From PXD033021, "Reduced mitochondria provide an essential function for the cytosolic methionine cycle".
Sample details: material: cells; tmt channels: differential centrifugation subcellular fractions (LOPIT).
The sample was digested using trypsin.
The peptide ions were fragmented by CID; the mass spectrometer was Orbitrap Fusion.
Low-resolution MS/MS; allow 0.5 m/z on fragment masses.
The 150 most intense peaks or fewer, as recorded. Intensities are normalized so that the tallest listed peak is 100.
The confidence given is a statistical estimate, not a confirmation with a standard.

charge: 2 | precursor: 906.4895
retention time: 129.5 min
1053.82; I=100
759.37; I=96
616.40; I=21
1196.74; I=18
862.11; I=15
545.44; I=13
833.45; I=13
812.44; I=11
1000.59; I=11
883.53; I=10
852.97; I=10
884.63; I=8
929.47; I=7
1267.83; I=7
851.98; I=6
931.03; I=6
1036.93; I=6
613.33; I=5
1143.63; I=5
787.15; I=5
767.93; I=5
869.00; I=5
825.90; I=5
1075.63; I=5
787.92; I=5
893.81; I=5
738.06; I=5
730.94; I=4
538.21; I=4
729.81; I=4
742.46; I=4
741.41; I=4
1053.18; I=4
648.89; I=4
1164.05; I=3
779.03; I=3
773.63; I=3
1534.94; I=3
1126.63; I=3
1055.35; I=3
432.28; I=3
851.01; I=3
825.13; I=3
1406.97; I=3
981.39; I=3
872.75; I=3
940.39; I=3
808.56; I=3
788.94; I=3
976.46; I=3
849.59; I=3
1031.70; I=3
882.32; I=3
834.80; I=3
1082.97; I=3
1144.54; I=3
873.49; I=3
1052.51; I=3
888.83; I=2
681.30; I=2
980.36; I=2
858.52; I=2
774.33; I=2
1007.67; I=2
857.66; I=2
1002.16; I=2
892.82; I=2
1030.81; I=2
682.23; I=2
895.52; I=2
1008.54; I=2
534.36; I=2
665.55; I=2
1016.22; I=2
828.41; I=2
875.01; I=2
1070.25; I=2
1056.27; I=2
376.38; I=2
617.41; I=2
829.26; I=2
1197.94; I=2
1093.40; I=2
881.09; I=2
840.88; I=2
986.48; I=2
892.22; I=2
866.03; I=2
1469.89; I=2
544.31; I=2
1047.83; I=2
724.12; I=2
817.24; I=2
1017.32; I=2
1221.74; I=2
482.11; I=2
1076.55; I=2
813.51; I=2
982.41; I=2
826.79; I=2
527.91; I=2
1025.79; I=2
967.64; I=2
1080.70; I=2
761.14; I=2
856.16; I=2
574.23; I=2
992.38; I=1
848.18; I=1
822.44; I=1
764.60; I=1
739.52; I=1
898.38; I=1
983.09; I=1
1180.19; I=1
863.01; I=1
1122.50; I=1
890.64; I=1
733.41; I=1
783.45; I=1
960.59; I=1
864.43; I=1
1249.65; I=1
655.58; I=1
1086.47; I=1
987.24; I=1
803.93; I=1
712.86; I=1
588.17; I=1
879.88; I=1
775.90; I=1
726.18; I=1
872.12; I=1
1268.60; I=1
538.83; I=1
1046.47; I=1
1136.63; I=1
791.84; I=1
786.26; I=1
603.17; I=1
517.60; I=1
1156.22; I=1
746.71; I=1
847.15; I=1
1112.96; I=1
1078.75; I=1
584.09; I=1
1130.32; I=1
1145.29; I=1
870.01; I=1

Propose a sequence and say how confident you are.
(+229.16)-MAIAPVAGIPQQQMQ - high, 99%

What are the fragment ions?
b9 1053.82; y6 759.37; b4 616.40; y11 1196.74; b3 545.44; b6 812.44; y9 1000.59; b7 883.53; y8 929.47; y12 1267.83; y6-NH3 742.46; y6-H2O 741.41; b13 1534.94; b2 432.28; b12 1406.97; y4 534.36; b4 isotope 617.41; b6 isotope 813.51

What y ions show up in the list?
y4, y6, y8, y9, y11 and y12.